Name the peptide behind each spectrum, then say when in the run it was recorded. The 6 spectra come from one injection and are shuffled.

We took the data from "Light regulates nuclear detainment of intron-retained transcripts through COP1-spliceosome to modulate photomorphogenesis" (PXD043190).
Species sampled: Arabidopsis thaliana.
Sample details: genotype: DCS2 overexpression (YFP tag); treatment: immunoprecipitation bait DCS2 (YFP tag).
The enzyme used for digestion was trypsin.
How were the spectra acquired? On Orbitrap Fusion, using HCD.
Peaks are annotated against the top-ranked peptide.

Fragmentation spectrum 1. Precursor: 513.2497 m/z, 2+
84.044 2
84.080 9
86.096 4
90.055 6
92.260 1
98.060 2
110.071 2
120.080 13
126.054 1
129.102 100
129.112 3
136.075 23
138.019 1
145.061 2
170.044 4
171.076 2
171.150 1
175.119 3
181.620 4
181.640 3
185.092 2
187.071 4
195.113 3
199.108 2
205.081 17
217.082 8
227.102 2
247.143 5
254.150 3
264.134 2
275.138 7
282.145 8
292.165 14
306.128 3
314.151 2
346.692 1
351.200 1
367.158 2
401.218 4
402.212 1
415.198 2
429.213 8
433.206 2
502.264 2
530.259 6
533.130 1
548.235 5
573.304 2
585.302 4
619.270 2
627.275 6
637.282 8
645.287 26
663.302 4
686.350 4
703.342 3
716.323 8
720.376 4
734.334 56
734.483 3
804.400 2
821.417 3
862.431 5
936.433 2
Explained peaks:
Imm-K-17	84.080
y1	90.055
Imm-F	120.080
Imm-Y	136.075
internal PS	185.092
y2-18	187.071
internal PP	195.113
y2	205.081
internal TD	217.082
internal PPS-18	264.134
b2-17	275.138
internal PPS	282.145
b2	292.165
y3	306.128
b7-18^2	402.212
internal PPSF	429.213
internal PSFT	433.206
internal PPSFT	530.259
internal PSFTD	548.235
b5	573.304
y6-18	619.270
y6	637.282
internal PPSFTD	645.287
b6-17	703.342
y7-18	716.323
b6	720.376
y7	734.334
b7-17	804.400
b7	821.417
y8	862.431
b8	936.433
Proposed sequence: YKPPSFTDA
How sure: 99%
Could also be: none close
RT (min): 49.6

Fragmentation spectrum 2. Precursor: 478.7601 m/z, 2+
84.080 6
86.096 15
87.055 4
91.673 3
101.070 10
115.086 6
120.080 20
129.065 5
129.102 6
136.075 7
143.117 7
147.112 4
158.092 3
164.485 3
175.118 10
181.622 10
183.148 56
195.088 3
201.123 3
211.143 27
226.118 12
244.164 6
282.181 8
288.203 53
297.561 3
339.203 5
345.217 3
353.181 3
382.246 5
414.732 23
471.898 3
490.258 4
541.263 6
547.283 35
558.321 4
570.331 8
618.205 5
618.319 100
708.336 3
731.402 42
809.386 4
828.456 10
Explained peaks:
Imm-L/I	86.096
a2	101.070
b2	129.065
y1-17	158.092
y1	175.118
internal PL-28	183.148
internal PL	211.143
b3	226.118
internal APL	282.181
y2	288.203
b4	339.203
y8^2	414.732
y4	490.258
internal PLAGSD	541.263
y5	547.283
y6	618.319
y7	731.402
y8	828.456
Proposed sequence: GAPLAGSDLR
How sure: 99%
Could also be: none close
RT (min): 34.2

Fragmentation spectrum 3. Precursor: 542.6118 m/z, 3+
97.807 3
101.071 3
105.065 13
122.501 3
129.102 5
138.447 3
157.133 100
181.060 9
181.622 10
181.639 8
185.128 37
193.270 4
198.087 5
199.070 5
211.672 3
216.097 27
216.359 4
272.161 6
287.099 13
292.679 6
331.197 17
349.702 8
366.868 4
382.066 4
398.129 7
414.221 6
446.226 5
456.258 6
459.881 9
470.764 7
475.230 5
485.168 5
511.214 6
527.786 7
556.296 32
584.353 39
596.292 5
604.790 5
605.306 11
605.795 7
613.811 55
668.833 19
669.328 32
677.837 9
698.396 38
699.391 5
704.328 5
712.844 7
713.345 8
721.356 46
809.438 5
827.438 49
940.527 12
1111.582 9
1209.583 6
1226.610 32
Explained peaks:
Imm-Q	101.071
y1-18	129.102
a2	157.133
b2	185.128
internal SQ-18	198.087
internal SQ	216.097
b3	272.161
internal N(deam)GN	287.099
y5^2	292.679
y3	331.197
y6^2	349.702
y7^2	414.221
y8^2	470.764
y9^2	527.786
y10^2	556.296
y5	584.353
y11^2	613.811
y12-18^2	668.833
y12-17^2	669.328
y12^2	677.837
y6	698.396
y13-17^2	712.844
y13-17^2 13C	713.345
y13^2	721.356
y7	827.438
y8	940.527
y10	1111.582
y11-17	1209.583
y11	1226.610
Proposed sequence: ALSQN(deam)GNIENPRPSK
How sure: 99%
Could also be: none close
RT (min): 26.2

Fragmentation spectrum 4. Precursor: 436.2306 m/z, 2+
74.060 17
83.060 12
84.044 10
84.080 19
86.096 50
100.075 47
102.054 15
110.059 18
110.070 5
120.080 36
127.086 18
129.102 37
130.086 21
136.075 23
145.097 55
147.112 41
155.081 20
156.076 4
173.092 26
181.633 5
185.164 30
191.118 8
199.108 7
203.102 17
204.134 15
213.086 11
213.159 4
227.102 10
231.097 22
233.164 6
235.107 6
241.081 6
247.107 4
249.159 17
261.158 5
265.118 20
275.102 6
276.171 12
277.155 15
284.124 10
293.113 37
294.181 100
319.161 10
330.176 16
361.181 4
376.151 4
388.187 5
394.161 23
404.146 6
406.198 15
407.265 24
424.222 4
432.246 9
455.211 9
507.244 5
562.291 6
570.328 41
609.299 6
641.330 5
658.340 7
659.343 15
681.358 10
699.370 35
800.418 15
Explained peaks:
Imm-T	74.060
Imm-E-18	84.044
Imm-K-17	84.080
Imm-L/I	86.096
Imm-E	102.054
Imm-F	120.080
y1-18	129.102
y1-17	130.086
Imm-Y	136.075
a2	145.097
y1	147.112
b2-18	155.081
b2	173.092
internal TE-28	203.102
internal TE-18	213.086
internal TE	231.097
internal IF-28	233.164
internal IF	261.158
internal EY-28	265.118
internal EY-18	275.102
y2-18	276.171
y2-17	277.155
b3-18	284.124
internal EY	293.113
y2	294.181
internal TEY-18	376.151
internal EYI-18	388.187
internal TEY	394.161
internal EYI	406.198
y3	407.265
internal YIF	424.222
internal TEYI	507.244
y4	570.328
y5-18	681.358
y5	699.370
y6	800.418
Proposed sequence: ATEYIFK
How sure: 99%
Could also be: none close
RT (min): 42.9

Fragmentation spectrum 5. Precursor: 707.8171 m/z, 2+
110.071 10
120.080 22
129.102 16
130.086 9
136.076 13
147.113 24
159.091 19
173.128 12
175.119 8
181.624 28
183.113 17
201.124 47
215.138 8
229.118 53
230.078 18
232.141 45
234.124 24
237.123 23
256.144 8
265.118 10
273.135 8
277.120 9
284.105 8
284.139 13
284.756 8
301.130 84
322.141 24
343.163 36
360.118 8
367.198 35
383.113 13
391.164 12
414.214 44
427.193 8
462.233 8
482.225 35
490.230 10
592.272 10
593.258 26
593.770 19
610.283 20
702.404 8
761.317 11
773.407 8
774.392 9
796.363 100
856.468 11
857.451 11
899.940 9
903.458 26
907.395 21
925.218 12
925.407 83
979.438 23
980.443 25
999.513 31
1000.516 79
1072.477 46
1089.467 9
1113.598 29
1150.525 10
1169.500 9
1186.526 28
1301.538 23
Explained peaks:
Imm-F	120.080
y1-18	129.102
y1-17	130.086
Imm-Y	136.076
y1	147.113
Imm-W	159.091
a2	201.124
b2	229.118
internal DN	230.078
internal FE	277.120
b3	343.163
y3	367.198
internal NFE	391.164
a4	462.233
y4	482.225
b4	490.230
y5-18	592.272
y5-17	593.258
y9^2	593.770
y5	610.283
y6	796.363
y7-18	907.395
y7	925.407
y8	1072.477
y9-17	1169.500
y9	1186.526
y10	1301.538
Proposed sequence: LDNFEWQDGYK
How sure: 99%
Could also be: none close
RT (min): 69.8

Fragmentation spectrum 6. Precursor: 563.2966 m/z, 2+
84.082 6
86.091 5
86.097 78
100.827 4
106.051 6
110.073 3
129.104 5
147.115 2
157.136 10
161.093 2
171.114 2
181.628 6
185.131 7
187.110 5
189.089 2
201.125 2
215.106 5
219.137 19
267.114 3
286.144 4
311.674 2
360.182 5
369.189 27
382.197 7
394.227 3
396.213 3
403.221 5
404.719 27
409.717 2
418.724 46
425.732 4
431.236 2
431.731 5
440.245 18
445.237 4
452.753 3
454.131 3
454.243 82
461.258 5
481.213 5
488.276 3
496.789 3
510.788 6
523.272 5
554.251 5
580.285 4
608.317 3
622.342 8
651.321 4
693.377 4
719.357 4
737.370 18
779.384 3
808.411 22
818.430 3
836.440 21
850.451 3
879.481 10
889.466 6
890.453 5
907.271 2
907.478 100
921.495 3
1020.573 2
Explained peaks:
Imm-K-17	84.082
Imm-L/I	86.097
y1	106.051
Imm-H	110.073
internal AI-28	157.136
internal VA	171.114
internal AI	185.131
internal VD-28	187.110
y2-18	201.125
internal VD	215.106
y2	219.137
internal HE	267.114
internal DVA	286.144
b5^2	311.674
b6-18^2	360.182
b6^2	369.189
b3	394.227
b7-18^2	409.717
b7^2	418.724
b8-18^2	445.237
b8^2	454.243
internal HEVD	481.213
b9^2	510.788
b4	523.272
b5	622.342
b6-18	719.357
b6	737.370
b7-18	818.430
b7	836.440
a8	879.481
b8-18	889.466
b8-17	890.453
b8	907.478
b9	1020.573
Proposed sequence: KQHEVDVAIS
How sure: 99%
Could also be: none close
RT (min): 25.0